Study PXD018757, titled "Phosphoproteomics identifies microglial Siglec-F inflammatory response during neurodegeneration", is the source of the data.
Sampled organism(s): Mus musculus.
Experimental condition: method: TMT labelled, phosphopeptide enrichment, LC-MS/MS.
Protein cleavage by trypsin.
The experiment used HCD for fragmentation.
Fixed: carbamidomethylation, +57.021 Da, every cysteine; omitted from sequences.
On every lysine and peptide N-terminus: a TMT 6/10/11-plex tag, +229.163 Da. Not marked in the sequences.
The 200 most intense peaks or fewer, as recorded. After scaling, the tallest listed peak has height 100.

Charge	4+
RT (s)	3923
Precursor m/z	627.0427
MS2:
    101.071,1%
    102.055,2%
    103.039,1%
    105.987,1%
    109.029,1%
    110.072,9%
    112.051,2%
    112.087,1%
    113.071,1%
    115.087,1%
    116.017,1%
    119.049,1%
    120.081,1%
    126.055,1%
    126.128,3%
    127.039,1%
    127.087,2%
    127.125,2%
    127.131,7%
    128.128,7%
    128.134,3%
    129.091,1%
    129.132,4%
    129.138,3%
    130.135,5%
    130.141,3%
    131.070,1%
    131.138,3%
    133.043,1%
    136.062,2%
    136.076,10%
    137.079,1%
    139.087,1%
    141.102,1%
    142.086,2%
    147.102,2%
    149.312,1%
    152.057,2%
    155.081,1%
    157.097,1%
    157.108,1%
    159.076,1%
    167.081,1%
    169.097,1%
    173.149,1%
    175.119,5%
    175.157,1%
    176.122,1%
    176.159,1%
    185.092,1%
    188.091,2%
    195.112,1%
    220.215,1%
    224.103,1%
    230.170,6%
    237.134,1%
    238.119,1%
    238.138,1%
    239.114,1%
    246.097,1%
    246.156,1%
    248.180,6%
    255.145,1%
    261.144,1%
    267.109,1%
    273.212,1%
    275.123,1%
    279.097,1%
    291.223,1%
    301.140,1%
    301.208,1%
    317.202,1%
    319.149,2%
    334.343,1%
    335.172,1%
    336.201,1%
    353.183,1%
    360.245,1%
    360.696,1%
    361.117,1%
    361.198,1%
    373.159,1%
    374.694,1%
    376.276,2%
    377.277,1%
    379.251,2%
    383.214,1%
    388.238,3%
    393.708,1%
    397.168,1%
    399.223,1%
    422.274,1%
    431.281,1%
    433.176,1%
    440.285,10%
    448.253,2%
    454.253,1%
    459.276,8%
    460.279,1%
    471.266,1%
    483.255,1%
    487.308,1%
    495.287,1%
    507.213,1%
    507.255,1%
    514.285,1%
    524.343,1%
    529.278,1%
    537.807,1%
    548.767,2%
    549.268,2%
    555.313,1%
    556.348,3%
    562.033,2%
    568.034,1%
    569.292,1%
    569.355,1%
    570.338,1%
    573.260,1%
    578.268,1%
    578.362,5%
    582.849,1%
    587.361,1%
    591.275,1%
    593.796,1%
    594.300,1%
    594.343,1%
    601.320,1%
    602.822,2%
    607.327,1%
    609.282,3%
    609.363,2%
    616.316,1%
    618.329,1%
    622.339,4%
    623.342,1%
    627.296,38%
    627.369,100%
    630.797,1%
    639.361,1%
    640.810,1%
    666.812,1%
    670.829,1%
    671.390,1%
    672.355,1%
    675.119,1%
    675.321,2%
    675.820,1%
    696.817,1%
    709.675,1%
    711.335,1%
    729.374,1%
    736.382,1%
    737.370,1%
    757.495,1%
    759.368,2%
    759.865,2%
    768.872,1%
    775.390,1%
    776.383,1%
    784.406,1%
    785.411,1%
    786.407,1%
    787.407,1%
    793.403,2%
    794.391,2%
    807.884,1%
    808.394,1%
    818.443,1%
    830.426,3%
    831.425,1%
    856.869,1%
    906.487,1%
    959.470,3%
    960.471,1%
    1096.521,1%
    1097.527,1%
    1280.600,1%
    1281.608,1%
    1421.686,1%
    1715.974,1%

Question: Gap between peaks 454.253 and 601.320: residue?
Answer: gap=147.067; residue=phenylalanine (F); residue mass=147.068

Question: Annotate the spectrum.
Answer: y1 +R = 175.119, y2 +A = 246.156, y3 +H = 383.214, y4 +A = 454.253, y5 +F = 601.320, y6 +A = 672.355, y7 +G = 729.374, y8 +T = 830.426, y9 +E = 959.470, y10 +H = 1096.521, y10 2+ = 548.767, y12 +PS = 1280.600, y12 2+ = 640.810, b1 +S = 317.202, b2 +A = 388.238, b3 +A = 459.276, b4 +Y = 622.339, b5 +N = 736.382, b6 +G = 793.403, y1-H2O = 157.108, y13-H3PO4 2+ = 675.321, y15-H3PO4 2+ = 759.368, y16-H3PO4 2+ = 807.884, b6-H2O = 775.390, b6-NH3 = 776.383, a2 = 360.245, a3 = 431.281, a4 = 594.343, immonium E = 102.055, immonium H = 110.072, immonium R-NH3 = 112.087, immonium F = 120.081, immonium Y = 136.076, tag ion = 230.170, reporter ion = 126.128, reporter ion = 127.125, reporter ion = 127.131, reporter ion = 128.128, reporter ion = 128.134, reporter ion = 129.132, reporter ion = 129.138, reporter ion = 130.135, reporter ion = 130.141, reporter ion = 131.138, immonium Y isotope = 137.079, y1 isotope = 176.122, b3 isotope = 460.279, y10 2+ isotope = 549.268, b4 isotope = 623.342, y13-H3PO4 2+ isotope = 675.820, y15-H3PO4 2+ isotope = 759.865, y8 isotope = 831.425, y9 isotope = 960.471, y10 isotope = 1097.527, y12 isotope = 1281.608

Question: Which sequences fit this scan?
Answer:
1. SAAYNGPPAS[+79.9663]PSHETGAFAHAR [confident, 98%]

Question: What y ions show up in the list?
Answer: y1, y2, y3, y4, y5, y6, y7, y8, y9, y10 and y12.

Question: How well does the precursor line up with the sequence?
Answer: Calc. m/z 627.0432, error -0.8 ppm.